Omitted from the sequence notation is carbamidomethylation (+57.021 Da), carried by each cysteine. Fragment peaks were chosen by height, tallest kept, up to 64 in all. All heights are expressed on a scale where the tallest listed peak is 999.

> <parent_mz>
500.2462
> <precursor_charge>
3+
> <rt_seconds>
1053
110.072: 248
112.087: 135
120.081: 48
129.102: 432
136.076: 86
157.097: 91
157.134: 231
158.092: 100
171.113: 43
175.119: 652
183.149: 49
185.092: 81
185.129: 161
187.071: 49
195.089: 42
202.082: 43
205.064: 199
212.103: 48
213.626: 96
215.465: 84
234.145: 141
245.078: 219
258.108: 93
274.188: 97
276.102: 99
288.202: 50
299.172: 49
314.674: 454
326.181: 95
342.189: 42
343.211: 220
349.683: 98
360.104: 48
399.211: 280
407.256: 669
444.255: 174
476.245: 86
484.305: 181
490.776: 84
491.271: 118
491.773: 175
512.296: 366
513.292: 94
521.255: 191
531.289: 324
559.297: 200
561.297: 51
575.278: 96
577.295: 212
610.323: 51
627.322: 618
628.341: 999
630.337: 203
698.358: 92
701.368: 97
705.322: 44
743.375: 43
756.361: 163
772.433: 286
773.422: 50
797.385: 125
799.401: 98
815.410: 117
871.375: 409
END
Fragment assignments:
112.087,immonium R-NH3
157.097,int. PS-CO
158.092,y1-NH3+
171.113,int. GL
175.119,y1+
185.092,int. PS
213.626,y4-H2O++
245.078,int. DE
299.172,int. GAGL
314.674,y6++
326.181,y3-NH3+
342.189,b4+
343.211,y3+
360.104,int. DED
399.211,b5+
444.255,y4+
512.296,b6+
531.289,y5+
627.322,b7+
628.341,y6+
743.375,y7+
756.361,b8+
Best hit: RGGAGLDEDPSTPAR (confidence 99%)
Formula: C60H99N21O24
Calculated mass: 1497.7172 Da
Bonds covered: 10 of 14
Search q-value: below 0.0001
Protein: Aldoketoreductase (FRAAL5526, Q0REF1)
Organism: Frankia alni

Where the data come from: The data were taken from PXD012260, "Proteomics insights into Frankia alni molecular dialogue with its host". The biological material was derived from Frankia alni ACN14a. Proteins briefly run into SDS-PAGE, excised as a single band, trypsin-digested; peptides analysed by nanoLC-MS/MS on a Q Exactive HF. Cleavage enzyme: trypsin.